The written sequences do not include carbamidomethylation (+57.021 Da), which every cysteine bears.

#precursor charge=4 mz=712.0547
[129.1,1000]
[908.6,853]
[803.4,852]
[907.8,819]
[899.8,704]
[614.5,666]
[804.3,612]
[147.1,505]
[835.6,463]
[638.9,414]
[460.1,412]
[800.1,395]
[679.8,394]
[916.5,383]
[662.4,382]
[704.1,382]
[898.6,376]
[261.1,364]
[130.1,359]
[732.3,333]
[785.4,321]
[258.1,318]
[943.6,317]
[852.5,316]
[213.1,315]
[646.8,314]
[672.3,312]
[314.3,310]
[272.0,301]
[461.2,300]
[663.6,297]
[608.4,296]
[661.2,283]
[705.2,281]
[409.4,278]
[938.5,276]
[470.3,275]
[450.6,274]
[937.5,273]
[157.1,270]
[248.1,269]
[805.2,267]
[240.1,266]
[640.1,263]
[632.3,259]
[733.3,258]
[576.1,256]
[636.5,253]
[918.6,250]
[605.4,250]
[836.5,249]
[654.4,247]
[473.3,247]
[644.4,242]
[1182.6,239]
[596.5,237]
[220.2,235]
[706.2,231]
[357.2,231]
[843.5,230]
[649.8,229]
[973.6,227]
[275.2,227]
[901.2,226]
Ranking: {"MKDDLEAIQS(ph)NNEEDDEKEQEQK": "very high"}
Modifications: phosphorylation on S10; Chemical formula: C110H178N31O53PS; Calculated mass: 2844.1645 Da; Precursor mass error: +8.9 ppm; Share of listed intensity explained: 28%; Backbone bonds with an ion: 9 of 22; Species: Saccharomyces cerevisiae; Measured neutral mass: 2844.190 Da
Interpreted peaks: 129.1 y1-H2O+, 147.1 y1+, 275.2 y2+, 357.2 b3-H2O+, 473.3 b4-NH3+, 614.5 b11-H3PO4++, 644.4 y5-NH3+ or y15+++, 654.4 b11-H2O++, 661.2 y5+, 704.1 y11++, 732.3 b6+, 803.4 b7+, 852.5 y14-H3PO4++, 901.2 y14++, 916.5 b8+, 918.6 y7+

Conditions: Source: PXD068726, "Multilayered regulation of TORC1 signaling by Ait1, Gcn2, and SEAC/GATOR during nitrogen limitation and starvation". Species sampled: Saccharomyces cerevisiae. Protease used: trypsin. Instrument | Orbitrap Fusion Lumos. Fragment tolerance: 0.5 m/z.